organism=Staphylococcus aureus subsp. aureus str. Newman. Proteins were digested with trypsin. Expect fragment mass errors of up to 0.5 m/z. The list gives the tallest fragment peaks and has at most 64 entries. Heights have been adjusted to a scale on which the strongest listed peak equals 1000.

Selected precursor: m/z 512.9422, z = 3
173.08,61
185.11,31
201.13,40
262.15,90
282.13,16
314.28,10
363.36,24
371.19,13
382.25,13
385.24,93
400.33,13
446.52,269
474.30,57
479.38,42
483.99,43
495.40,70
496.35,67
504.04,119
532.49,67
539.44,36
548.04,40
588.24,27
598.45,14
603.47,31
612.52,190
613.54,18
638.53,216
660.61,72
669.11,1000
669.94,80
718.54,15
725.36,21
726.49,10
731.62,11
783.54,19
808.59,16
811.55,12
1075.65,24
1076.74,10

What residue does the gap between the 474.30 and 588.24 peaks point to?
The two peaks differ by 113.94; this matches asparagine (N), residue mass 114.04.

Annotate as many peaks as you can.
262.15 [y2], 474.30 [y4], 588.24 [y5], 725.36 [y6], 363.36 [y6++], 483.99 [y8++], 548.04 [y9++], 612.52 [y10++], 669.11 [y11++], 446.52 [y11+++], 479.38 [y12+++], 201.13 [b2], 532.49 [b9++], 638.53 [b11++], 603.47 [y10-H2O++], 173.08 [a2], 726.49 [y6 isotope]

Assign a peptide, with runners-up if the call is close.
TVIEQIKHNPDSR
Posterior probability: 0.99
Other contenders: none found

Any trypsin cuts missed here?
Yes; the enzyme missed 1, after K7.

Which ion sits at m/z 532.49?
m/z 532.49 represents b9++, namely the first 9 residues (TVIEQIKHN), charge 2+.